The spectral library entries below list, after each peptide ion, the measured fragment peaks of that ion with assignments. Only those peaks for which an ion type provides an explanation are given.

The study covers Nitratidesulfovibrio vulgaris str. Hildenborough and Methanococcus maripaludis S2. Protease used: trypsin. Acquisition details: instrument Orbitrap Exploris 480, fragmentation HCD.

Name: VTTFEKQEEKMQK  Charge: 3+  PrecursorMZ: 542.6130
129.10	17 y1-18
130.09	5 y1-17
147.11	8 y1
173.13	38 a2
183.11	7 b2-18
201.12	20 b2
221.13	13 TF-28 internal
249.12	7 TF internal
258.14	8 y2-17
275.17	5 y2
406.21	10 y3
475.91	9 y11^3+
509.59	10 y12^3+
524.78	11 y8^2+
534.31	7 y4
580.29	5 y9-18^2+
580.79	6 y9-17^2+
589.30	20 y9^2+
654.32	6 y10-17^2+
662.83	41 y10^2+
704.35	11 y11-18^2+
704.85	14 y11-17^2+
713.36	100 y11^2+
754.87	7 y12-18^2+
755.37	11 y12-17^2+
763.88	74 y12^2+
792.39	11 y6
903.43	7 y7-17
920.46	14 y7
1048.55	9 y8
1177.59	8 y9
Confidence in the match: 99%

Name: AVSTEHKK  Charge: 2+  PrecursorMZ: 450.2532
110.07	5 immonium H
129.10	35 y1-18
130.09	11 y1-17
143.12	87 a2
147.11	24 y1
171.11	24 b2
257.20	4 y2-18
266.16	11 HK internal
275.21	8 y2
365.20	29 y6^2+
412.27	6 y3
414.74	18 y7^2+
441.25	6 precursor-18^2+
441.73	6 precursor-17^2+
455.20	6 STEH internal
541.32	6 y4
642.36	11 y5
729.39	100 y6
828.47	5 y7
Confidence in the match: 99%